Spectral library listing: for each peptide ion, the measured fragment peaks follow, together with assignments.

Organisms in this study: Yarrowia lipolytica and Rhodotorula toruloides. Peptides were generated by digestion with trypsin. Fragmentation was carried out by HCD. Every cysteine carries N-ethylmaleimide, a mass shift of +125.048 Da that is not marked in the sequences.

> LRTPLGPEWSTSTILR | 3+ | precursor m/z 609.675
[
'130.065','10'
'143.117','14' internal LG-CO
'159.091','41' Imm-W
'159.112','11'
'171.112','17' internal LG
'175.119','11' y1
'178.320','11'
'187.107','25'
'199.180','10' internal IL-CO
'227.176','9' internal IL
'270.180','10'
'300.192','10'
'368.228','8' b7++
'371.227','15'
'432.751','9' b8++
'474.742','85'
'496.268','42'
'511.793','14'
'524.274','15'
'525.789','17' b9++
'569.305','10' b10++
'581.375','18' b5
'589.365','30' y5
'638.397','50' b6
'690.413','44' y6
'732.440','9'
'734.348','29'
'736.402','16'
'741.423','17'
'777.445','57' y7
'847.430','22'
'851.419','14'
'864.492','65' b8
'868.465','9'
'918.467','18'
'948.477','100'
'963.524','33' y8
'991.523','15'
'1031.551','15'
'1050.568','10' b9
]
Confidence: 0.99

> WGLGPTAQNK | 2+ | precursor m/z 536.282
[
'129.101','6' y1-H2O
'130.064','10'
'132.080','6'
'147.112','4' y1
'159.090','41' Imm-W
'170.059','10'
'185.163','4'
'213.159','2'
'226.117','3'
'227.080','14'
'244.107','47' b2
'261.154','7' y2
'312.169','5'
'329.678','10' y6++
'340.164','3'
'357.191','10' b3
'358.189','3' y7++
'372.186','3' y3-NH3
'386.217','3' a4
'389.213','4' y3
'397.186','5'
'414.213','6' b4
'414.731','5' y8++
'460.249','7' y4
'518.763','5'
'519.255','6'
'527.276','7' prec-H2O++
'527.768','100' prec-NH3++
'561.298','3' y5
'595.286','3'
'654.839','2'
'658.350','35' y6
'666.323','4'
'697.360','2' y7-H2O
'698.345','3' y7-NH3
'715.372','73' y7
'794.382','4' b8-NH3
'828.455','26' y8
'858.462','5'
'885.476','47' y9
]
Confidence: 0.99